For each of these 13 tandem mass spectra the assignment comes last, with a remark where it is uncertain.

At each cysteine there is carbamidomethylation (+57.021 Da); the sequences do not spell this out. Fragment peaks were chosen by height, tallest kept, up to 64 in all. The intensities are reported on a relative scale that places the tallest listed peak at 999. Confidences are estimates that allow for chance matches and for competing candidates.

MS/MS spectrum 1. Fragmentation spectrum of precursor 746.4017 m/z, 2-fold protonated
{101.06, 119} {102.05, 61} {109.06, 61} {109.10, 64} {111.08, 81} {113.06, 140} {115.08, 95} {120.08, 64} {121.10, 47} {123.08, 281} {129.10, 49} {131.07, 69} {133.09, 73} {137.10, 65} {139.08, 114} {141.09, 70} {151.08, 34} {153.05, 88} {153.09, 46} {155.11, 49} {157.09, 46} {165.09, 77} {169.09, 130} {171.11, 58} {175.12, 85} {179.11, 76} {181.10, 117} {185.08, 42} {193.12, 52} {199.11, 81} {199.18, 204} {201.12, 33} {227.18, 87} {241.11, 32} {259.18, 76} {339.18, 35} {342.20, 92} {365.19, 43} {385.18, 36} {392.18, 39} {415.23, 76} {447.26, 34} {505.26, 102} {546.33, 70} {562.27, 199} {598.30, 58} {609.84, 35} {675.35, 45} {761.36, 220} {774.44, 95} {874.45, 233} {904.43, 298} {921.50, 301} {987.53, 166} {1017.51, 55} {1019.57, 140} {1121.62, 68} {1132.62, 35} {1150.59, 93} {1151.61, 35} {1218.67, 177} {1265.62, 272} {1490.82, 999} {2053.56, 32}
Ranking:
1) IYDLLGHKDYVR, probability 0.55
Ions assigned: y7 at 874.45; y8 at 987.53; b4 at 505.26; y1 at 175.12; b3 at 392.18

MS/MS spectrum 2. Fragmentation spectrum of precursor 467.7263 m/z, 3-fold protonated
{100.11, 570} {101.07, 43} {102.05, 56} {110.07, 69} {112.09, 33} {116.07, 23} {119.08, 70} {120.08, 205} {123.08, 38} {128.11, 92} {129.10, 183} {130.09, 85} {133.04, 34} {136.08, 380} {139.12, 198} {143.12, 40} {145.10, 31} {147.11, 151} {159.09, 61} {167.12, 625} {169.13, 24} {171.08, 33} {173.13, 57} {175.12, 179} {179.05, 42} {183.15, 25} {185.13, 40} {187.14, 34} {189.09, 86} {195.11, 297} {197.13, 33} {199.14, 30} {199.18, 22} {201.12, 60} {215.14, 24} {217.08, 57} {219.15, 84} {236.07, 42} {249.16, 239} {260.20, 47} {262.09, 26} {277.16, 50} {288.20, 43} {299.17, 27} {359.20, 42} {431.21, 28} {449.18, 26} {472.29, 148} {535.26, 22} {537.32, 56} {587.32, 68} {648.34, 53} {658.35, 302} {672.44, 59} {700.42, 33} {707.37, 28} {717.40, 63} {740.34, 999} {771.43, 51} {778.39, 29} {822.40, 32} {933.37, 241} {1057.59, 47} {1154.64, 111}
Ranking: none found

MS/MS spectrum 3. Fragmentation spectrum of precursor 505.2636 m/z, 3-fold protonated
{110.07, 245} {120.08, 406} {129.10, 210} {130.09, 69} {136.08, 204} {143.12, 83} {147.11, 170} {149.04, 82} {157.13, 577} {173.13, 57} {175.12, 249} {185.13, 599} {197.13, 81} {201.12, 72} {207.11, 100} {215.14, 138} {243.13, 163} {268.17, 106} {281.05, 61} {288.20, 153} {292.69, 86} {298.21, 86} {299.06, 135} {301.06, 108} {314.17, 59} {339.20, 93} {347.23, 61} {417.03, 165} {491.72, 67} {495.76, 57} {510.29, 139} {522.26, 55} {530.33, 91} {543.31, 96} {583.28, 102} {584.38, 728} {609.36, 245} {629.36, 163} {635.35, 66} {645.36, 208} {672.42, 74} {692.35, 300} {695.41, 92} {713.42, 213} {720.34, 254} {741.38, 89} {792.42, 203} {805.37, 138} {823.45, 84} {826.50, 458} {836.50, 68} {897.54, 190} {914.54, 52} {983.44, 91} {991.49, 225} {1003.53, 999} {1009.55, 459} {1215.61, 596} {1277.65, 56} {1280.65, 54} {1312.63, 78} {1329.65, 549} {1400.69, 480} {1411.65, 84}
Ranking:
1) LANPDPLRDFAER, probability 0.55
Ions assigned: y8 at 1003.53; b2 at 185.13; y10 at 1215.61; a2 at 157.13; y11 at 1329.65; y12 at 1400.69; imm(F) at 120.08; y1 at 175.12; y11-NH3 at 1312.63; y4 at 522.26

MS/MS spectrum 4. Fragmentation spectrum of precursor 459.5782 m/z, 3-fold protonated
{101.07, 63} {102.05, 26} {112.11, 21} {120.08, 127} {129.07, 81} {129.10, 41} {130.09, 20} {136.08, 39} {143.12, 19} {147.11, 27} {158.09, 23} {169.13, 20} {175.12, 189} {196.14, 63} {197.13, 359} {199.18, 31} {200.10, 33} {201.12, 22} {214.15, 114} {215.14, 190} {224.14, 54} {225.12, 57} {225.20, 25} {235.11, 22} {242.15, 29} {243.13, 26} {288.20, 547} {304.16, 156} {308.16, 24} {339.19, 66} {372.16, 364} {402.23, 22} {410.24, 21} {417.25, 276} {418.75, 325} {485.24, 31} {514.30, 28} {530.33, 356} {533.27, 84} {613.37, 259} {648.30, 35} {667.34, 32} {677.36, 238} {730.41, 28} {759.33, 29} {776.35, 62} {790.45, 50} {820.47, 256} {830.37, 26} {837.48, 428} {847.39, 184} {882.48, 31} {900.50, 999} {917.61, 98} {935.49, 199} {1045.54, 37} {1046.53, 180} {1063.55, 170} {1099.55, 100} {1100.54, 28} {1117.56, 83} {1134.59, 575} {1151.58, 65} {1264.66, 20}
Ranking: unassigned

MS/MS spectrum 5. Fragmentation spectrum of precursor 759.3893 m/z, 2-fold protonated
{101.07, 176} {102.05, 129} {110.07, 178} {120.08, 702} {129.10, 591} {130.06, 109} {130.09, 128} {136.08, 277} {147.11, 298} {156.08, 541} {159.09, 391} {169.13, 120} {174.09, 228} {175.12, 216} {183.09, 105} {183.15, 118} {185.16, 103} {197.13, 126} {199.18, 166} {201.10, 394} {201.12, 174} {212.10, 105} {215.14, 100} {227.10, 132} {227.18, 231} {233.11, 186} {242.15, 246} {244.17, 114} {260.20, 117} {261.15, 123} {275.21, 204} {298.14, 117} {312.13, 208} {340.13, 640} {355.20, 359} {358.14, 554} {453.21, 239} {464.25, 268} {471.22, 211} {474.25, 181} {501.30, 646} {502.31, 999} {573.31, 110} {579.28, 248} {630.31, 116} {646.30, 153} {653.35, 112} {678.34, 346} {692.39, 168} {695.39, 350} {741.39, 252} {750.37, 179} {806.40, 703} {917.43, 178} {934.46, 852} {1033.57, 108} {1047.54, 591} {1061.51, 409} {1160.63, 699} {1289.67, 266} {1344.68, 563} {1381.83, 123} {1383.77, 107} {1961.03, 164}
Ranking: no reliable match

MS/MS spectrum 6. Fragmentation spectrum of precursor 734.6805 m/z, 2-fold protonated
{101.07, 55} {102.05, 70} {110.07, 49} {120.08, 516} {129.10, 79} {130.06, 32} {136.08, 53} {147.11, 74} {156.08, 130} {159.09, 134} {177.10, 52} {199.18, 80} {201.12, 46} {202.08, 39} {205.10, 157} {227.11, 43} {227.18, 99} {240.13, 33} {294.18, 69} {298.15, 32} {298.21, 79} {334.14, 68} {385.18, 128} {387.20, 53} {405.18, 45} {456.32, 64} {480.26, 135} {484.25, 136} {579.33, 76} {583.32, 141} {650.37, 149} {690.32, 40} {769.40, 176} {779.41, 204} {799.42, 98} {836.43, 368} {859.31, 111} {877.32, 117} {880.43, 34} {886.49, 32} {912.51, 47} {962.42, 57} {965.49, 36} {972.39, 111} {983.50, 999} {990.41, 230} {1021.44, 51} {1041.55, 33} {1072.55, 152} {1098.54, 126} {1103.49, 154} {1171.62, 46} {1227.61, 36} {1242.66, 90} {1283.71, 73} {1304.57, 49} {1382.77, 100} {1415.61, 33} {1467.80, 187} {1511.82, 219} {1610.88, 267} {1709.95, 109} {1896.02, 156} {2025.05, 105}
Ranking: no peptide assigned

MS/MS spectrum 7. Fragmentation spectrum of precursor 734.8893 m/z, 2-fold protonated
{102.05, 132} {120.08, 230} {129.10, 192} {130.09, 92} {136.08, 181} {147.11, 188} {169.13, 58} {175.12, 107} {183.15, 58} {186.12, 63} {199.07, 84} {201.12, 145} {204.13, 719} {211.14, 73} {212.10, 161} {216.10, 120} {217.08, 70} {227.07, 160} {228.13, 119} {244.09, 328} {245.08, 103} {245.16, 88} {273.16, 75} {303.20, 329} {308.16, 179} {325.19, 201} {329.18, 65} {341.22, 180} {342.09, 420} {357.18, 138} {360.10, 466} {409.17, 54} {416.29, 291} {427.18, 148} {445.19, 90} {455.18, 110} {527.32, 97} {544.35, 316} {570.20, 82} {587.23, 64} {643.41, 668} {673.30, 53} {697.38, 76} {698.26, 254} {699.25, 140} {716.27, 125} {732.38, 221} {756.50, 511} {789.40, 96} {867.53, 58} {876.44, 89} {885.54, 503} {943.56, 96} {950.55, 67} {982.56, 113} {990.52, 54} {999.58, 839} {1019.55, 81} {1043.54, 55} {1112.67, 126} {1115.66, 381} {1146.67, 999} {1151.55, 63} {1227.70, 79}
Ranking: not identified

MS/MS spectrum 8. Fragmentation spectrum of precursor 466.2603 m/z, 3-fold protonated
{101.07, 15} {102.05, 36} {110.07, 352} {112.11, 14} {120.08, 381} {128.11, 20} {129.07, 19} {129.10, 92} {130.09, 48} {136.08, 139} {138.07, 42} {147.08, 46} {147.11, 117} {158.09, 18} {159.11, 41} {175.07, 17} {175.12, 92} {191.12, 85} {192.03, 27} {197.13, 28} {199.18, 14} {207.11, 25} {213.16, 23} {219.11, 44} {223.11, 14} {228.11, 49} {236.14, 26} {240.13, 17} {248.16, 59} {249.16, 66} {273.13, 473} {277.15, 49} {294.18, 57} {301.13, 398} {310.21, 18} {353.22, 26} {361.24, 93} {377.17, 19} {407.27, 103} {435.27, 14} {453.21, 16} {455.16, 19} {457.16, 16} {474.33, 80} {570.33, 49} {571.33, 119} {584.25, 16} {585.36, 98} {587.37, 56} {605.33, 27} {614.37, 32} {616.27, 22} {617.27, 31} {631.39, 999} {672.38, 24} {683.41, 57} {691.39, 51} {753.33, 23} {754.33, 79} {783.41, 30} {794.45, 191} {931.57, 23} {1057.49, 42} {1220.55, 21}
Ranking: none found

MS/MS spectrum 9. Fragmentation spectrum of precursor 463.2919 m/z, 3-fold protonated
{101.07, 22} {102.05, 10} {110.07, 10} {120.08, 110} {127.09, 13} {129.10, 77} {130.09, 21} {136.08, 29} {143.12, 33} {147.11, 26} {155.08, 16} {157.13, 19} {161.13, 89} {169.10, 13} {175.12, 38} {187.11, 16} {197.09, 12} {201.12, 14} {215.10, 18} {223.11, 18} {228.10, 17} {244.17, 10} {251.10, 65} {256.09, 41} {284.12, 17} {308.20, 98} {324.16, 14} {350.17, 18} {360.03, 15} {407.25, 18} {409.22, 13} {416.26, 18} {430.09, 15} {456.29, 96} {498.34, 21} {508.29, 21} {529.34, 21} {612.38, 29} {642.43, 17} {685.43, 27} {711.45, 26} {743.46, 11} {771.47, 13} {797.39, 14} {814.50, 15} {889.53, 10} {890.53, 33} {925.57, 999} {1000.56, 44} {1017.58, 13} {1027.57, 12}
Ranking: none found

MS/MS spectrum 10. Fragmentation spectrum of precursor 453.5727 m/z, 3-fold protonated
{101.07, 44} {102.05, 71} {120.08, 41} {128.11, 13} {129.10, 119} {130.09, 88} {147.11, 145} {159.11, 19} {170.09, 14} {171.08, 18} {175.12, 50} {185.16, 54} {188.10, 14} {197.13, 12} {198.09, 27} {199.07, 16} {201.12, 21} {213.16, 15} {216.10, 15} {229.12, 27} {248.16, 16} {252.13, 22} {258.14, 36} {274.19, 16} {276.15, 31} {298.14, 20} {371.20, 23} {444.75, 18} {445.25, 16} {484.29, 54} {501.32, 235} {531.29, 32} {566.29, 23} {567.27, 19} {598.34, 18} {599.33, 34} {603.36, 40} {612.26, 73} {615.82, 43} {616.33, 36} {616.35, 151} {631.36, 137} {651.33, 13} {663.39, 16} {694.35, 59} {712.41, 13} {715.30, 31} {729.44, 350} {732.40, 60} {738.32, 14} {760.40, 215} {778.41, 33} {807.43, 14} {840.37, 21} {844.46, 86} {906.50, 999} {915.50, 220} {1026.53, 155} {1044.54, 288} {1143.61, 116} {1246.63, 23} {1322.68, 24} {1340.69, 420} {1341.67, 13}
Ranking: none found

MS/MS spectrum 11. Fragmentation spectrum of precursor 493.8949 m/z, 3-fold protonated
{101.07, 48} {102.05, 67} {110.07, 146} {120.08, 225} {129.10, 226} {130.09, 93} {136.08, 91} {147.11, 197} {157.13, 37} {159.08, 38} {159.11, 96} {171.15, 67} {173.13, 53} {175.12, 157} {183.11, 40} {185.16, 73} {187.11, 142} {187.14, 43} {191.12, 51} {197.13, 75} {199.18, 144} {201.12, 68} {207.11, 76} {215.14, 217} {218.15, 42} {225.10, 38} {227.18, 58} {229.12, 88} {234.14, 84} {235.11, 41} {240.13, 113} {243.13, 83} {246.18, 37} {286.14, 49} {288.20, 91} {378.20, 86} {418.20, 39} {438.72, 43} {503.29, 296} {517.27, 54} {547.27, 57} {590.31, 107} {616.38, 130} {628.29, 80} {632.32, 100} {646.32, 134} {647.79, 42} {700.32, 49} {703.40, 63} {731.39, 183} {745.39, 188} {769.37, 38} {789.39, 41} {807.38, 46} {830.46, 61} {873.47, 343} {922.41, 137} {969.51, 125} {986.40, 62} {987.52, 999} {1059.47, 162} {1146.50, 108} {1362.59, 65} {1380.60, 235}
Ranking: unassigned

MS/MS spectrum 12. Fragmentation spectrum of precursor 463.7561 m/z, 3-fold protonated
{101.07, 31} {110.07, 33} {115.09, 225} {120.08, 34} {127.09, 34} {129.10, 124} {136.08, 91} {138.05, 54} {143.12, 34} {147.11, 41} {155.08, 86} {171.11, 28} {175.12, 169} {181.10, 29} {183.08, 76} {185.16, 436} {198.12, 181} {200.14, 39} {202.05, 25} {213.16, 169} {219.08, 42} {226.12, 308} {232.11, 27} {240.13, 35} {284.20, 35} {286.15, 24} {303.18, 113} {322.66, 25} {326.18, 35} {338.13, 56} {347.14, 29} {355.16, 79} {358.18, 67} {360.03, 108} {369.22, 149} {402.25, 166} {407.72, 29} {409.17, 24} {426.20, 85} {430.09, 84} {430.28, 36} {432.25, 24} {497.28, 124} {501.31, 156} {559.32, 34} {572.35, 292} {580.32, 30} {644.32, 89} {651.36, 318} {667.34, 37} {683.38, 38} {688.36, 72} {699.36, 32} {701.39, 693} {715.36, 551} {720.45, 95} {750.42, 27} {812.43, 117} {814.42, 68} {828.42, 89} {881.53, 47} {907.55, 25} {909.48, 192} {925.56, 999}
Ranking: no reliable match

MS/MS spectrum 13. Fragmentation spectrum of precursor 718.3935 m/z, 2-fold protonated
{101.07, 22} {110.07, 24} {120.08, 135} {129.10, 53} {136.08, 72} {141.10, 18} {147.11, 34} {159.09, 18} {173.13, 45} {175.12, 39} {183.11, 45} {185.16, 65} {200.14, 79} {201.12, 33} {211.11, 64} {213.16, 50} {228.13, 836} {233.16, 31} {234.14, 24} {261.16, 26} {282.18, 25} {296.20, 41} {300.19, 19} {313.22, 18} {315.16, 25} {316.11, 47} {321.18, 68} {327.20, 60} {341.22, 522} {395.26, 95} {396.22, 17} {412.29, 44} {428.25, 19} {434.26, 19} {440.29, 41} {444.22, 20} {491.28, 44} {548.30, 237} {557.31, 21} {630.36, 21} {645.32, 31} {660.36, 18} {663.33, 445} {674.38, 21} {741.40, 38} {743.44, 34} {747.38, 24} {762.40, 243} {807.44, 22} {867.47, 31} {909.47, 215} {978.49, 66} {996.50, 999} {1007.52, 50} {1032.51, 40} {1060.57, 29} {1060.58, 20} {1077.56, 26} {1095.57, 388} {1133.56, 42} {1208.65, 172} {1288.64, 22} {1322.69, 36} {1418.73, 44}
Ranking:
1) LNLVSGPALHMQR, probability 0.85
Order taken from the database: G6-Q12
Ions assigned: y9 at 996.50; b2 at 228.13; b3 at 341.22; y10 at 1095.57; y8 at 909.47; y11 at 1208.65; a2 at 200.14; y9-H2O at 978.49; internal LV-CO at 185.16; b2-NH3 at 211.11; internal NLV at 327.20; internal LV at 213.16; a4 at 412.29; b4 at 440.29; y1 at 175.12; y12 at 1322.69; y10-H2O at 1077.56; internal PAL at 282.18; imm(H) at 110.07; imm(Q) at 101.07; internal LVS at 300.19; a3 at 313.22

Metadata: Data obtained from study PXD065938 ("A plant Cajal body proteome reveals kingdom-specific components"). Organism: Nicotiana benthamiana. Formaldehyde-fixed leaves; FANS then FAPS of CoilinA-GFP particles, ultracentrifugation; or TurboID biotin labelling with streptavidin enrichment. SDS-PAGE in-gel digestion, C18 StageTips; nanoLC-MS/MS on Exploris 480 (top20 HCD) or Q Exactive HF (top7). Digest: trypsin. Processing: isotope clusters collapsed and converted to charge 1; other peaks left as measured.